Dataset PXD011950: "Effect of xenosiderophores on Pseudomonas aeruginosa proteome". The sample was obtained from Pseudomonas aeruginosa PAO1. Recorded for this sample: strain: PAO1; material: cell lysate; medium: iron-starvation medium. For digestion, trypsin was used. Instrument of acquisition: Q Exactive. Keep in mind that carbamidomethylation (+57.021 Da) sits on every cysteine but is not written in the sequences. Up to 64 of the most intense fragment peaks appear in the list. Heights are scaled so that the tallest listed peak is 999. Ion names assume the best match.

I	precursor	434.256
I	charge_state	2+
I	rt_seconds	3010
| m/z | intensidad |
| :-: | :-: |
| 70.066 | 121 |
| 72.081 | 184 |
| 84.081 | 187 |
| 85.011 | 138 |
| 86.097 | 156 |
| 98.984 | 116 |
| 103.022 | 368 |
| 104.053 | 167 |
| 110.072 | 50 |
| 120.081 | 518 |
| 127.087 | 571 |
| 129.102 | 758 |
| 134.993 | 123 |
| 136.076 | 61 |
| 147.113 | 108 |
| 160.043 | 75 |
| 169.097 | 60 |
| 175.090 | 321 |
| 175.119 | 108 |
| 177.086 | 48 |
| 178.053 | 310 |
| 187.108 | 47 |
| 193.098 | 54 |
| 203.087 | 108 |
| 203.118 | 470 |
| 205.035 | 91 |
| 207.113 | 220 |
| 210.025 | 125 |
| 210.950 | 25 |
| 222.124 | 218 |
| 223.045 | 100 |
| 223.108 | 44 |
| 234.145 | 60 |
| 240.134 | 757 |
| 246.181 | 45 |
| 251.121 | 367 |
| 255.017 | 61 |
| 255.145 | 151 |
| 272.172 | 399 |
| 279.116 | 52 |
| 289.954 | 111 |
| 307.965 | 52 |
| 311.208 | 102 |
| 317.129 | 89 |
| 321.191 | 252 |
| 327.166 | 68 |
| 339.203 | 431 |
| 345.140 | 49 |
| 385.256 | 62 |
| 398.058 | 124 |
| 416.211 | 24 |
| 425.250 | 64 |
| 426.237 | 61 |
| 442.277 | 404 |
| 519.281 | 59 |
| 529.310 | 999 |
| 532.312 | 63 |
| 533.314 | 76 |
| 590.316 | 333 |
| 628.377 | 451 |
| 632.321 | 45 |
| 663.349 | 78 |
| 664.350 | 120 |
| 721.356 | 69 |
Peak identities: y1+ +R (175.119) | y2+ +P (272.172) | y3+ +I (385.256) | y4+ +G (442.277) | y5+ +S (529.310) | y6+ +V (628.377) | b2+ +[Gln->pyro-Glu]-QK (240.134) | b3+ +V (339.203) | b4+ +S (426.237) | y2-NH3+ (255.145) | b2-H2O+ (222.124) | b2-NH3+ (223.108) | b3-H2O+ (321.191) | a3+ (311.208) | precursor-H2O++ (425.250) | VS-H2O internal (169.097) | VS internal (187.108) | immonium P (70.066) | immonium V (72.081) | immonium K-NH3 (84.081) | immonium L/I (86.097)
Proposed peptide: [Gln->pyro-Glu]-QKVSGIPR
Assignment confidence: near certain, 99%
Chemical formula: C38H66N12O11
Monoisotopic mass: 866.4974 Da
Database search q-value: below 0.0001
Taxon: Pseudomonas aeruginosa